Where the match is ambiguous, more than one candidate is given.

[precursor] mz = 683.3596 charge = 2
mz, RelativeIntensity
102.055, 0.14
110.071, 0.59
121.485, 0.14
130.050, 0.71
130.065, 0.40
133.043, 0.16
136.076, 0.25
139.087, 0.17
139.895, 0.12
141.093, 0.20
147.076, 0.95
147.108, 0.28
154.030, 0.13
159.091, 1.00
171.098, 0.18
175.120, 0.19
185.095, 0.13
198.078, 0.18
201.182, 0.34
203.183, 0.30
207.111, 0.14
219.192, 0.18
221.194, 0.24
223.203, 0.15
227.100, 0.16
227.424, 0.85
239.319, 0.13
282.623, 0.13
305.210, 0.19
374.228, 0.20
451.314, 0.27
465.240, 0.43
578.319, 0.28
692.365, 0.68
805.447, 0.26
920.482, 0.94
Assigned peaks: 159.09 = imm(W), 147.08 = y1, 920.48 = b5, 130.05 = y1-17, 692.37 = b3, 465.24 = b1, 578.32 = b2, 805.45 = b4, 305.21 = intact tag, 133.04 = imm(C(cam))
Match: [+304.2054]-C[+57.0215]LNIDWIQ
Confidence: confident
Alternative assignments: none found
Chemical formula: C54[13C]7H96N15[15N]O17S | Calculated mass: 1364.7065 Da | Share of listed intensity explained: 48% | Bonds covered: 6 of 7

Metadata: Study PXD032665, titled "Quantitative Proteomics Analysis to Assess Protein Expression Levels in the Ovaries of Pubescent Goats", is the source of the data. The sample comes from Capra hircus. The sample: strain: Anhui white goat; material: ovary; itraq mix: prepubertal and pubertal ovaries. The digest was prepared with trypsin. The measurements were made on Q Exactive HF.